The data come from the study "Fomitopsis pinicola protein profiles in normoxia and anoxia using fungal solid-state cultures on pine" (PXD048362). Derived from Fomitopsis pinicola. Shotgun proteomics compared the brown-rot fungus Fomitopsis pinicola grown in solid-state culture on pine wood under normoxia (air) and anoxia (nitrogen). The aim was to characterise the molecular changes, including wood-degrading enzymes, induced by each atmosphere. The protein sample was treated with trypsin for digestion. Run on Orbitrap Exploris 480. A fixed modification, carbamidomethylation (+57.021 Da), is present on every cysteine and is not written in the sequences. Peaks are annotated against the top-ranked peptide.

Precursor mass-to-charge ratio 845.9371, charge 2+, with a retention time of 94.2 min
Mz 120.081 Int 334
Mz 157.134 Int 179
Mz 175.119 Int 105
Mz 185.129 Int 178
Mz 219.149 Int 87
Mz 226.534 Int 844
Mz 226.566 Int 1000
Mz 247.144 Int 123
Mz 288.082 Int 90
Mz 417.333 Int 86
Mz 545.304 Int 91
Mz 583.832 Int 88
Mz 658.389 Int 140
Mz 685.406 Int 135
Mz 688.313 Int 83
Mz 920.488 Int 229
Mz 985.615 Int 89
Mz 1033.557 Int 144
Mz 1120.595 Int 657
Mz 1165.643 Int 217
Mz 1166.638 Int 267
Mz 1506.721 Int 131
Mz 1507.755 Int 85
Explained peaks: y1 (175.119), y4 (545.304), y5 (658.389), y7 (920.488), y8 (1033.557), y9 (1120.595), y13 (1506.721), b2 (185.129), a2 (157.134), DDG internal (288.082), F immonium (120.081)
Top hit: ALDDGVSLFDIELQR - very high, 99%
Modifications: none | Precursor error: +1.3 ppm | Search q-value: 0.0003